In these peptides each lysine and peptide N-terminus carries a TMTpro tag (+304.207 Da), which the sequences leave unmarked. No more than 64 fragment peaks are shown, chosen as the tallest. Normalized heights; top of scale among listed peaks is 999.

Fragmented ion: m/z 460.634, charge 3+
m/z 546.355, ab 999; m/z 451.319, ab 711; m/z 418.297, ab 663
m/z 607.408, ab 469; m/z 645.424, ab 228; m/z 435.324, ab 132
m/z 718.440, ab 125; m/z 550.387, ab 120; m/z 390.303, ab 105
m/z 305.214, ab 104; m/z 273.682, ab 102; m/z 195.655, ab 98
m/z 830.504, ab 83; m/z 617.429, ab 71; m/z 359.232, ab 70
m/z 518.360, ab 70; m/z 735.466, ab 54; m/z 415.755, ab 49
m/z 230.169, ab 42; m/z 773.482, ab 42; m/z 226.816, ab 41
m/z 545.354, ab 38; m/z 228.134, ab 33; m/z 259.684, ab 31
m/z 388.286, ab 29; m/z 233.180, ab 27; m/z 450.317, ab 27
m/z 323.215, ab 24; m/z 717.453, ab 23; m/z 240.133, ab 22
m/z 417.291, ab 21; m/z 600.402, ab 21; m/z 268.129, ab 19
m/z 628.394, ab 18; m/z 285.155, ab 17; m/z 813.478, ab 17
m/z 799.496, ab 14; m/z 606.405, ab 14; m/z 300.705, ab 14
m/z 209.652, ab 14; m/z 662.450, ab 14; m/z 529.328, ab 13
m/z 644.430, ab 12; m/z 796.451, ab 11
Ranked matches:
- IQVQGVK, high, 99%
Modifications: only the fixed ones
Formula: C50[13C]14H112N12[15N]4O16
Matched intensity: 82%
Backbone bonds with an ion: 6 of 6
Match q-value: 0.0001
Source protein: Large ribosomal subunit protein uL24 (rplX, Q6MPB7)
Stretches of unproven order: none
Peak labels: int. QV (228.134), int. VQG (285.155), whole tag (305.214), a1 (390.303), b1 (418.297), y1 (451.319), a2 (518.360), b2-NH3 (529.328), b2 (546.355), y2 (550.387), y3 (607.408), a3 (617.429), b3-NH3 (628.394), b3 (645.424), y4-H2O (717.453), y4-NH3 (718.440), y4 (735.466), b4 (773.482), b5-NH3 (813.478), b5 (830.504)

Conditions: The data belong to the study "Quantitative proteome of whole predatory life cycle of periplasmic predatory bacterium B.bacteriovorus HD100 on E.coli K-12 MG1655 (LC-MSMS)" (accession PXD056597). The sample comes from Bdellovibrio bacteriovorus HD100. The study measures the proteome of the predatory bacterium Bdellovibrio bacteriovorus HD100 across its whole predatory life cycle on Escherichia coli K-12 MG1655 prey, sampling from 15 min to 7 h after mixing, plus attack-phase predator and prey-only controls. Each biological replicate (five in total) was TMTpro 18-plex labelled with a pooled reference, then fractionated at high pH before LC-MS/MS. Protease used: trypsin. Run on Orbitrap Fusion Lumos.